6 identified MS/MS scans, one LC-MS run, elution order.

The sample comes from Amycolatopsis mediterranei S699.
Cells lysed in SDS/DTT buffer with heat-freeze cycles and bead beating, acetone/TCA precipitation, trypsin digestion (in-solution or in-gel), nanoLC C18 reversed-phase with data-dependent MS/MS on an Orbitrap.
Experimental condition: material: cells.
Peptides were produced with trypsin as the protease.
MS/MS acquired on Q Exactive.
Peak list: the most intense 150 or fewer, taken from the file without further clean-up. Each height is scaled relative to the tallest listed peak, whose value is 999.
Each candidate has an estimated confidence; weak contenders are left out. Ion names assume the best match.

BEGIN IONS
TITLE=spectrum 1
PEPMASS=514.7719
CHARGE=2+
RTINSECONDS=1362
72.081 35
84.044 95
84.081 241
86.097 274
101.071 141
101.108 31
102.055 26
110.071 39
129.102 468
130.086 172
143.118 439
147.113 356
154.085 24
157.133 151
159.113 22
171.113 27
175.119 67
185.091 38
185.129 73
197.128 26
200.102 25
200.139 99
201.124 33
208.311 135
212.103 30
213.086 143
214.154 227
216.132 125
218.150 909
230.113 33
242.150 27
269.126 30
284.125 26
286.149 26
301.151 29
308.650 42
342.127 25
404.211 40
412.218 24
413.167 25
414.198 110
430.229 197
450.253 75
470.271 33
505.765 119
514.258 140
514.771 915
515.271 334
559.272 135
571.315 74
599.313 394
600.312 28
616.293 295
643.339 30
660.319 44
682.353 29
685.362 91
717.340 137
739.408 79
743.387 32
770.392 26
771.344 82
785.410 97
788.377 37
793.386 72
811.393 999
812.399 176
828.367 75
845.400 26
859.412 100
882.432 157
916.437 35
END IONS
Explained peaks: y_1+ +K = 147.11; y_2+ +A = 218.15; y_4+ +PD = 430.23; y_5+ +E = 559.27; y_7+ +LA = 743.39; y_8++ +R = 450.25; b_2+ +ER = 286.15; b_4+ +LA = 470.27; b_5+ +E = 599.31; b_7+ +PD = 811.39; b_8+ +A = 882.43; y_1-H2O+ = 129.10; y_1-NH3+ = 130.09; y_2-H2O+ = 200.14; y_2-NH3+ = 201.12; y_4-H2O+ = 412.22; b_2-NH3+ = 269.13; b_7-H2O+ = 793.39; a_1+ = 102.06; a_5+ = 571.32; precursor-H2O++ = 505.77; precursor++ = 514.77; internal LA-CO = 157.13; internal PD-CO = 185.09; internal LA = 185.13; internal PD = 213.09; internal PDA = 284.13; internal EPD = 342.13; internal AEPD = 413.17; imm(E-H2O) = 84.04; imm(K-NH3) = 84.08; imm(L/I) = 86.10; imm(K) = 101.11; precursor++ M+1 = 515.27; b_5+ M+1 = 600.31; b_7+ M+1 = 812.40
Top candidate: ERLAEPDAK [99%]
Modified residues: none | Chemical formula: C43H73N13O16 | Species: Amycolatopsis mediterranei | Stretches of unproven order: L3-A4, P6-D7

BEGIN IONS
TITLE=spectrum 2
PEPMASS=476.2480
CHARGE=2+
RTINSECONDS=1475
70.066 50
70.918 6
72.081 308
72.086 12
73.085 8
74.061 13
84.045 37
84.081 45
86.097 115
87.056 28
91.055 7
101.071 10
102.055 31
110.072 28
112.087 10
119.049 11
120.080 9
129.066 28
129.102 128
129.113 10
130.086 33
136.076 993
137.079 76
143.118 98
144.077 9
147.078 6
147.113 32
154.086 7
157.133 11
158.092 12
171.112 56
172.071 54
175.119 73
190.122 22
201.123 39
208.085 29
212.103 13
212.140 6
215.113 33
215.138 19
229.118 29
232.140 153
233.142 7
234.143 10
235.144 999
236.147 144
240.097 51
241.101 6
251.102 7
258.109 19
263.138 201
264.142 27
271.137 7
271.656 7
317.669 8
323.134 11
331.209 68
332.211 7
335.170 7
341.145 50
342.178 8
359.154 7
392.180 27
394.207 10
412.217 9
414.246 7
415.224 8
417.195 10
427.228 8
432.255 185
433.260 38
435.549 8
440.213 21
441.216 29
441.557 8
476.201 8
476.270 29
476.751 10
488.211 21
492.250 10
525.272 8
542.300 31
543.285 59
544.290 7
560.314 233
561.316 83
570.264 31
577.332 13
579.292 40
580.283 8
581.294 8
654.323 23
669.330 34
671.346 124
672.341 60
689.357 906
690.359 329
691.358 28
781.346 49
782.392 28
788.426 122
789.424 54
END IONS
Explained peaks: y_1+ +R = 175.12; y_2+ +G = 232.14; y_3+ +V = 331.21; y_4+ +T = 432.26; y_5+ +Q = 560.31; y_6+ +E = 689.36; y_7+ +V = 788.43; b_2+ +YV = 263.14; b_3+ +E = 392.18; y_1-NH3+ = 158.09; y_2-NH3+ = 215.11; y_4-H2O+ = 414.25; y_5-H2O+ = 542.30; y_5-NH3+ = 543.29; y_5-H2O++ = 271.66; y_6-H2O+ = 671.35; a_2+ = 235.14; internal TV = 201.12; internal VE = 229.12; internal EQ-H2O = 240.10; internal EQ = 258.11; internal EQT-H2O = 341.15; internal EQT = 359.15; imm(V) = 72.08; imm(T) = 74.06; imm(E-H2O) = 84.05; imm(Q) = 101.07; imm(E) = 102.06; imm(R-NH3) = 112.09; imm(R) = 129.11; imm(Y) = 136.08; imm(V) M+1 = 73.09; imm(Y) M+1 = 137.08; y_2+ M+1 = 233.14; a_2+ M+1 = 236.15; internal EQ-H2O M+1 = 241.10; b_2+ M+1 = 264.14; y_3+ M+1 = 332.21; y_4+ M+1 = 433.26; y_5-NH3+ M+1 = 544.29; y_5+ M+1 = 561.32; y_6+ M+1 = 690.36; y_6+ M+2 = 691.36; y_7+ M+1 = 789.42
Top candidate: YVEQTVGR [99%]
Modified residues: none | Chemical formula: C41H66N12O14 | Species: Amycolatopsis mediterranei | Stretches of unproven order: none

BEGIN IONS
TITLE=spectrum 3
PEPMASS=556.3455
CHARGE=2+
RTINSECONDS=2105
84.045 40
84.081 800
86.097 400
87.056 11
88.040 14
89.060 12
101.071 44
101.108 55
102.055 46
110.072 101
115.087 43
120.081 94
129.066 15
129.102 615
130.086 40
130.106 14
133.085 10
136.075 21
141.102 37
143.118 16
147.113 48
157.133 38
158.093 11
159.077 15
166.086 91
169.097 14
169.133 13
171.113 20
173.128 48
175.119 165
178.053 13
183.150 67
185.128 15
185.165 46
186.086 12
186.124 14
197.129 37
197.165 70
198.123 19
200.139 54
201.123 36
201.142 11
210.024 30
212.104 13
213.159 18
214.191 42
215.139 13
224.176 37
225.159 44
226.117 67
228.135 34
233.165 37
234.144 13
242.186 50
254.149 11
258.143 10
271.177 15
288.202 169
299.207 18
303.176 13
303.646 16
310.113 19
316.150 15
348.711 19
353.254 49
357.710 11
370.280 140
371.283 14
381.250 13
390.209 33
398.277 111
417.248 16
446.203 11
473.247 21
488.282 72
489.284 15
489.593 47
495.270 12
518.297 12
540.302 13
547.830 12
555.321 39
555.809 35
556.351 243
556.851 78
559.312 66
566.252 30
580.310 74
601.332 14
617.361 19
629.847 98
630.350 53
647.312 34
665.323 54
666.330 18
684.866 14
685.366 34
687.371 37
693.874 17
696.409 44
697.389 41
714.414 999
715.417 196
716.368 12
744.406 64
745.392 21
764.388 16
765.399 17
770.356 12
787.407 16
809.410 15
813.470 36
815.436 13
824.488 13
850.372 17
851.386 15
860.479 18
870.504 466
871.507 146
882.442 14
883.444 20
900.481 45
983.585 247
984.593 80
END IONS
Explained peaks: y_1+ +R = 175.12; y_2+ +L = 288.20; y_3+ +E = 417.25; y_4+ +T = 518.30; y_5+ +V = 617.36; y_6+ +P = 714.41; y_6++ = 357.71; y_8+ +GV = 870.50; y_9+ +L = 983.59; b_2+ +KL = 242.19; b_3+ +G = 299.21; b_4+ +V = 398.28; b_8+ = 824.49; y_1-NH3+ = 158.09; y_2-NH3+ = 271.18; y_6-H2O+ = 696.41; y_6-NH3+ = 697.39; b_2-H2O+ = 224.18; b_2-NH3+ = 225.16; b_4-NH3+ = 381.25; a_1+ = 101.11; a_2+ = 214.19; a_4+ = 370.28; precursor-NH3++ = 547.83; internal LG-CO = 143.12; internal VP-CO = 169.13; internal LG = 171.11; internal VT-CO = 173.13; internal VP = 197.13; internal VT = 201.12; internal GVP = 254.15; internal PVTEL = 540.30; imm(E-H2O) = 84.05; imm(K-NH3) = 84.08; imm(L/I) = 86.10; imm(E) = 102.06; a_4+ M+1 = 371.28; y_6+ M+1 = 715.42; y_8+ M+1 = 871.51; y_9+ M+1 = 984.59
Top candidate: KLGVPVTELR [99%]
Modified residues: none | Chemical formula: C50H90N14O14 | Species: Amycolatopsis mediterranei | Stretches of unproven order: none
Probable second peptide in the scan: EVEHAVVSAGGAAAELR [z=3] - y_4+ = 488.28; b_5+ = 566.25; b_6+ = 665.32; b_7+ = 764.39; y_9+ = 815.44

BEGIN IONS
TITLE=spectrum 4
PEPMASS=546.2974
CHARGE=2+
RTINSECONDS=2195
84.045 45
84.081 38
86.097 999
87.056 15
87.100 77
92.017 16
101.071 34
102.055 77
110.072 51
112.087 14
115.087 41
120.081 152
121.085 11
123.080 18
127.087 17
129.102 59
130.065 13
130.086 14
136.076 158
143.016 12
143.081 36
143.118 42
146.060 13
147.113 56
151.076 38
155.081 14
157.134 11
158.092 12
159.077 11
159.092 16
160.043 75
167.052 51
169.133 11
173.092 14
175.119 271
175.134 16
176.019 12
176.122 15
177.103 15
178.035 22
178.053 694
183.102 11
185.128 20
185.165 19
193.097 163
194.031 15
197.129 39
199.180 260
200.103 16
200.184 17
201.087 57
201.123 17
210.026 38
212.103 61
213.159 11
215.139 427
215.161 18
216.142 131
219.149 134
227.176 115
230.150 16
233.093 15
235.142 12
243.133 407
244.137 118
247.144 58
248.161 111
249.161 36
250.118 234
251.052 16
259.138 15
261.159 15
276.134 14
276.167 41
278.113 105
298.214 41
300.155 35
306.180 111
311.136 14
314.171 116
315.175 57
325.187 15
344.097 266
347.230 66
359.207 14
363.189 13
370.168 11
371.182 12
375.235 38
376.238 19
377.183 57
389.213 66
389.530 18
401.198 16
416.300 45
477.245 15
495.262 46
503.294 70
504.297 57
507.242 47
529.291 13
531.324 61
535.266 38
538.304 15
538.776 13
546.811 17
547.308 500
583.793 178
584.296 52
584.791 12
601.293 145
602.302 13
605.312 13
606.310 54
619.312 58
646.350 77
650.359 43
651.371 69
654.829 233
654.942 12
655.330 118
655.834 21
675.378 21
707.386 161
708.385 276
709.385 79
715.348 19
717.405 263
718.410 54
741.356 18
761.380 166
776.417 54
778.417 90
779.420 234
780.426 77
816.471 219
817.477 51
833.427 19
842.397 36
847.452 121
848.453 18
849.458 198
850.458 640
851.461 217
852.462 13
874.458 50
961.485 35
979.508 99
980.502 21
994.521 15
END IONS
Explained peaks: y_1+ +R = 175.12; y_2+ +T = 276.17; y_3+ +V = 375.24; y_4+ +Q = 503.29; y_5+ +F = 650.36; y_6+ +G = 707.39; y_7+ +A = 778.42; y_8+ +A = 849.46; b_2+ +LE = 243.13; b_3+ +A = 314.17; y_1-NH3+ = 158.09; y_2-NH3+ = 259.14; a_2+ = 215.14; internal AAG = 200.10; internal AGF = 276.13; imm(E-H2O) = 84.05; imm(L/I) = 86.10; imm(Q) = 101.07; imm(E) = 102.06; imm(R-NH3) = 112.09; imm(F) = 120.08; imm(L/I) M+1 = 87.10; imm(F) M+1 = 121.09; y_1+ M+1 = 176.12; a_2+ M+1 = 216.14; b_2+ M+1 = 244.14; b_3+ M+1 = 315.18; y_3+ M+1 = 376.24
Top candidate: LEAAGFQVTR [99%]
Modified residues: none | Chemical formula: C48H78N14O15 | Species: Amycolatopsis mediterranei | Stretches of unproven order: L1-E2

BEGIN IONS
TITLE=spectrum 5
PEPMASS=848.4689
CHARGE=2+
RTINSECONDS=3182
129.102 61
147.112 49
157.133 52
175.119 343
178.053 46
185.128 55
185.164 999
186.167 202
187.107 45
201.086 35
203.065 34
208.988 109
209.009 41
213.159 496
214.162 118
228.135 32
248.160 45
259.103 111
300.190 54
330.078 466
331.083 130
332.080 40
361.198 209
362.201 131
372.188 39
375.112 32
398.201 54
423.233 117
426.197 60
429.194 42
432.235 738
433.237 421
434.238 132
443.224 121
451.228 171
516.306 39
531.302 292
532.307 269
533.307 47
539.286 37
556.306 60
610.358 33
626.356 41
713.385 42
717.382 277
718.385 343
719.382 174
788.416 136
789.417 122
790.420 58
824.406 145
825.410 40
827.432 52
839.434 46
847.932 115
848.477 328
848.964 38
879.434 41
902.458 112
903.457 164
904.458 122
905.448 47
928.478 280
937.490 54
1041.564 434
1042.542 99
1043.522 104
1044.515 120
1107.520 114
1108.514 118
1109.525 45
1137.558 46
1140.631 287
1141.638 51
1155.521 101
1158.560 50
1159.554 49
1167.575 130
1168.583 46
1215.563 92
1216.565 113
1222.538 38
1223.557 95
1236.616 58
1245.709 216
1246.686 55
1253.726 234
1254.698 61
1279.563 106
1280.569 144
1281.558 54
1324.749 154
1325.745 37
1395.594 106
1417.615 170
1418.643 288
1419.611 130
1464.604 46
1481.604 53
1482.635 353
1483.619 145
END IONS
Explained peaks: y_1+ +R = 175.12; y_6+ = 626.36; y_7+ +S = 713.39; y_8+ +N = 827.43; y_9+ +T = 928.48; y_10+ +L = 1041.56; y_11+ +V = 1140.63; y_12+ +L = 1253.73; y_13+ +A = 1324.75; b_3+ +SGN = 259.10; b_4+ +L = 372.19; b_5+ +A = 443.22; b_6+ +L = 556.31; b_5-NH3+ = 426.20; b_6-NH3+ = 539.29; y_11+ M+1 = 1141.64; y_13+ M+1 = 1325.75
Top candidate: SGNLALVLTNSGPTPVR [90%]
Modified residues: none | Chemical formula: C73H126N22O24 | Species: Amycolatopsis mediterranei | Stretches of unproven order: S1-N3, G12-V16
Probable second peptide in the scan: EALHPYPESLVIVTK [z=2] - y_1+ = 147.11; b_2+ = 201.09; y_2+ = 248.16; b_4+ = 451.23; b_10+ = 1137.56; b_11+ = 1236.62; y_11+ = 1245.71

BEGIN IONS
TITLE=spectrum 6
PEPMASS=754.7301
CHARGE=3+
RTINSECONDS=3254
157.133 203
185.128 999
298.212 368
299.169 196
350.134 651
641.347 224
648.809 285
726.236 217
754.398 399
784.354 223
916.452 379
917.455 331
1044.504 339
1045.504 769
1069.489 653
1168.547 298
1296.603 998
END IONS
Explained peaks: y_6+ = 784.35; y_9+ +EGV = 1069.49; y_10+ +V = 1168.55; y_12+ +GA = 1296.60; y_12++ = 648.81; b_2+ +AL = 185.13; b_3+ +L = 298.21; a_2+ = 157.13; internal LAN = 299.17
Top candidate: ALLANLEQIGAVEGVLEHDDR [90%]
Modified residues: none | Chemical formula: C97H160N28O34 | Species: Amycolatopsis mediterranei | Stretches of unproven order: A1-L2, A4-I9, G10-A11, E13-V15, L16-R21